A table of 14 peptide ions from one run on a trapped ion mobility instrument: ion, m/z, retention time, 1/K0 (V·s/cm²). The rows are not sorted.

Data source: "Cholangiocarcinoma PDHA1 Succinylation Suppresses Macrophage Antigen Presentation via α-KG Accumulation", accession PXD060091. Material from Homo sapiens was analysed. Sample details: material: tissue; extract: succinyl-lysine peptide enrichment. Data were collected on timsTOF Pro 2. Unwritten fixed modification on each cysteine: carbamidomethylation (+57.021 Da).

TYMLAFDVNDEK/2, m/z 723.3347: 43.4 min, 1/K0 1.026
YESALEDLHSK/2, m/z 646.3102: 18.4 min, 1/K0 0.979
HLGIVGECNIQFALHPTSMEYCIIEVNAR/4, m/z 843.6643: 52.5 min, 1/K0 1.075
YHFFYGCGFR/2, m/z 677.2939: 35.1 min, 1/K0 0.955
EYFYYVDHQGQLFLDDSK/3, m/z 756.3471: 46.5 min, 1/K0 0.918
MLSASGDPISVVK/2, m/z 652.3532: 34.3 min, 1/K0 0.962
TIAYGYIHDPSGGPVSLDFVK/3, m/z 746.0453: 48.1 min, 1/K0 0.930
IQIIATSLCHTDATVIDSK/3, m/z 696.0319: 39.2 min, 1/K0 0.890
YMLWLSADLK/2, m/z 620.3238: 53.2 min, 1/K0 0.943
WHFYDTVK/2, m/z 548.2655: 28.1 min, 1/K0 0.903
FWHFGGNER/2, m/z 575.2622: 26.5 min, 1/K0 0.898
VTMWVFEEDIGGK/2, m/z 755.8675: 52.5 min, 1/K0 1.029
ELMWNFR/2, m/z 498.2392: 43.9 min, 1/K0 0.856
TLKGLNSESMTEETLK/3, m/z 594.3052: 25.5 min, 1/K0 0.843